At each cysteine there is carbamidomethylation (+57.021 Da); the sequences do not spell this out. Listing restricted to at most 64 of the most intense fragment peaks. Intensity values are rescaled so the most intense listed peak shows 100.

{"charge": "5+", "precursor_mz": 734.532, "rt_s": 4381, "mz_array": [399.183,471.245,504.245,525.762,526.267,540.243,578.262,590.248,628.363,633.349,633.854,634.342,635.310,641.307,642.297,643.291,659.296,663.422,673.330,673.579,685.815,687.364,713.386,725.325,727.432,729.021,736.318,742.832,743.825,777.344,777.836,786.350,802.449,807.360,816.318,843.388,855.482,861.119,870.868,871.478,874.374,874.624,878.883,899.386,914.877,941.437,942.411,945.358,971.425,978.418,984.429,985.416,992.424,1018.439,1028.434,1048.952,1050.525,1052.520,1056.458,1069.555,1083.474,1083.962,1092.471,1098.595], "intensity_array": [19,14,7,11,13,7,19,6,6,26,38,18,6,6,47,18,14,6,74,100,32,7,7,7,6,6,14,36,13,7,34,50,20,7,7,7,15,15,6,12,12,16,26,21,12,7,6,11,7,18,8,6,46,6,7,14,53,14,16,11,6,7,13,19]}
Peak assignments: y5 = 504.25, y6 +H = 641.31, y8 +WN = 941.44, y9 +D = 1056.46, y10++ +V = 578.26, y12++ +GA = 642.30, y13++ +S = 685.82, y14++ +N = 742.83, y15++ +S = 786.35, y18+++ +GWL = 643.29, y23+++ = 777.34, b18++ = 870.87, b19++ +G = 899.39, b20++ +W = 992.42, b21++ +L = 1048.95, b22++ +S = 1092.47, y15-NH3++ = 777.84, y19-NH3++ = 984.43, b22-H2O++ = 1083.47, b22-NH3++ = 1083.96
Candidates, best first:
#1 GVAGGSSTWFHNHSNSGGGWLSNSGAVDWNHNGTGR as its M+1 isotope [highly likely, 90%]
Mods: none
Formula: C156H219N53O52
Calculated mass: 3666.6122 Da
Matched intensity: 35%
Bonds covered: 13 of 35
Organism: Homo sapiens

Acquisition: The sample analysed here came from Homo sapiens. Recorded for this sample: strain: U2OS; treatment: hydroxyurea; time: 2 h; extract: His10-SUMO-2 conjugate purification (denaturing). Digested with trypsin. Fragmentation used: HCD.